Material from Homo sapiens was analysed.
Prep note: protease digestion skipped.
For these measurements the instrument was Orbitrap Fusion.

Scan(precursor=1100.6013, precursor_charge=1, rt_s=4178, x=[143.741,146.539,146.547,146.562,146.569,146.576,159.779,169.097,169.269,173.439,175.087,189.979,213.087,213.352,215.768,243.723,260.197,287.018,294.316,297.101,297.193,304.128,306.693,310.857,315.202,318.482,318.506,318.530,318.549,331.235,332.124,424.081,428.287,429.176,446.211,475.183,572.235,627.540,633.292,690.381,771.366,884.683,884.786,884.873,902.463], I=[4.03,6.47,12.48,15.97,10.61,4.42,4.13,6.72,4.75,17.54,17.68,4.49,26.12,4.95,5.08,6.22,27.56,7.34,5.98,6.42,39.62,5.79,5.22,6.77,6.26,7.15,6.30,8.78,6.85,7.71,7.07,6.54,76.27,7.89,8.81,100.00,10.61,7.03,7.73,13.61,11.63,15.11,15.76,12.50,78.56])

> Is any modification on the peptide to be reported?
No modification to report.

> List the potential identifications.
VVPDFDPAKL, probability 0.98

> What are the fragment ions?
y2 = 260.197 | internal-PAK = 297.193 | y3 = 331.235 | y4 = 428.287 | internal-PDFD = 475.183 | internal-PDFDP = 572.235 | y6 = 690.381 | y8 = 902.463

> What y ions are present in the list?
y2, y3, y4, y6 and y8.